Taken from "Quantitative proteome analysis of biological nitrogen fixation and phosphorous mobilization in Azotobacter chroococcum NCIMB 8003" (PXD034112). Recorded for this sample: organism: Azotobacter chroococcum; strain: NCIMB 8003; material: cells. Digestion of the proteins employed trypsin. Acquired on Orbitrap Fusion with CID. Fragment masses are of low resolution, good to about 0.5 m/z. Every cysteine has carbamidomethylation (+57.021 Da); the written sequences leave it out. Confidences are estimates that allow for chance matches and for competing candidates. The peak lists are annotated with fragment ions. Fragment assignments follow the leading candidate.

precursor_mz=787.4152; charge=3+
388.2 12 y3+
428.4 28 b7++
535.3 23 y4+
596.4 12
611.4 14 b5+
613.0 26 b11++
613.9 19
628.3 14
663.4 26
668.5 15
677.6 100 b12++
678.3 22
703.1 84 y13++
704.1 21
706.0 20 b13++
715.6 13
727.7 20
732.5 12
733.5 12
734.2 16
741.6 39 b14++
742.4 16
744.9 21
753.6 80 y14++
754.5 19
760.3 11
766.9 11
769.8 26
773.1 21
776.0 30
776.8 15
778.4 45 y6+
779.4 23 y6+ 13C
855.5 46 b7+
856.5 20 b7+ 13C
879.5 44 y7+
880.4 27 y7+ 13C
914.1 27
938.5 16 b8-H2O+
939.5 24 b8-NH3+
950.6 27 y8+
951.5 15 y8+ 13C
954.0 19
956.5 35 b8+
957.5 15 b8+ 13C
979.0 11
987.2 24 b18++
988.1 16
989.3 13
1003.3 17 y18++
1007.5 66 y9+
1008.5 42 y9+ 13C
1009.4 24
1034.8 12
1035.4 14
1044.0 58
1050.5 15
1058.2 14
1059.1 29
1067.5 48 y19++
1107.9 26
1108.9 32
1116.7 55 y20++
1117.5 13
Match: KVQVREDTPGNEGATGWFLQK (secure)
Mass error: +13.4 ppm; Share of listed intensity explained: 59%; Backbone bonds with an ion: 13 of 20; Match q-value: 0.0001; Neutral mass: 2359.224 Da